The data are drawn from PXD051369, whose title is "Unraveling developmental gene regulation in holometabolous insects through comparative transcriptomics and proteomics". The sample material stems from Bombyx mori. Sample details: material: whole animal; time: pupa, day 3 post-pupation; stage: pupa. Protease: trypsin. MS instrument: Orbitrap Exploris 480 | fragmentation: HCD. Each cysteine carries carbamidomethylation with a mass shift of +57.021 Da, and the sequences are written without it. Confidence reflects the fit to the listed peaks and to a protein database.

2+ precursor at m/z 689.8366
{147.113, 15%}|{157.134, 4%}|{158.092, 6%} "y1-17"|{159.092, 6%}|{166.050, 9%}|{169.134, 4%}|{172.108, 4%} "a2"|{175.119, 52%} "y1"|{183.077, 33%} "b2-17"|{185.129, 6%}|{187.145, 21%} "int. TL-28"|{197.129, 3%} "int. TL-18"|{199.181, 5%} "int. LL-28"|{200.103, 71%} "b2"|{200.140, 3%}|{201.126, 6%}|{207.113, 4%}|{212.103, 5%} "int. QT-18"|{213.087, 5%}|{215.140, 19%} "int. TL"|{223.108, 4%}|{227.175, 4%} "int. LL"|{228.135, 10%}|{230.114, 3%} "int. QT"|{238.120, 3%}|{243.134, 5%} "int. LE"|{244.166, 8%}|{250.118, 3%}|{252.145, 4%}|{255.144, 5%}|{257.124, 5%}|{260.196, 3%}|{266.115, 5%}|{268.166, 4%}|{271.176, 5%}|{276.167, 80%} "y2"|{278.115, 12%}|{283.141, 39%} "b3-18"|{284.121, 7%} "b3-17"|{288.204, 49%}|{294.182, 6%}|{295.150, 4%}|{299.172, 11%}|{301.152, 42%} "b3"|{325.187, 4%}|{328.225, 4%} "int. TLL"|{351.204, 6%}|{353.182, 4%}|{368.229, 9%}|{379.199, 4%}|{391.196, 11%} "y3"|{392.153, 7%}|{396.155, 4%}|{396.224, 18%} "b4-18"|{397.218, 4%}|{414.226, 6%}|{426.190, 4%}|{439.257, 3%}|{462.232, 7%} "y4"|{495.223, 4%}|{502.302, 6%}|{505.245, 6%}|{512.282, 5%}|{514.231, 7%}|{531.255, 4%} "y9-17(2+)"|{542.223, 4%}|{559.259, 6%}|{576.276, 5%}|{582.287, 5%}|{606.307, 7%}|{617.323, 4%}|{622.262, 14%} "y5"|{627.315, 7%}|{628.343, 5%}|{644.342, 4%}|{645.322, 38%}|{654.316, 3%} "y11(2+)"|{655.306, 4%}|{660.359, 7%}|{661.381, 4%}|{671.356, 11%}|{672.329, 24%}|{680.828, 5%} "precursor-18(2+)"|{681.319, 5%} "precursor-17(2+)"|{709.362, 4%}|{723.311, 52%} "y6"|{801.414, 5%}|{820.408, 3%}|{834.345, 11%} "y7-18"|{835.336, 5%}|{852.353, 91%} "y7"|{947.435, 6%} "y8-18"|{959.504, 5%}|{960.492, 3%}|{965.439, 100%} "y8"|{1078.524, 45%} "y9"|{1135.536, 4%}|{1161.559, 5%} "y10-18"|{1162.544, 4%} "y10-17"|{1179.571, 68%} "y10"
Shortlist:
* AQTLLETCADTR - 0.99
Formula: C55H95N17O22S
Monoisotopic mass: 1377.6558 Da
Precursor mass error: +2.0 ppm
Explained intensity: 66%
Bonds covered: 11 of 11
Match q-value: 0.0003
Measured neutral mass: 1377.659 Da
Residues whose order the peaks leave open: none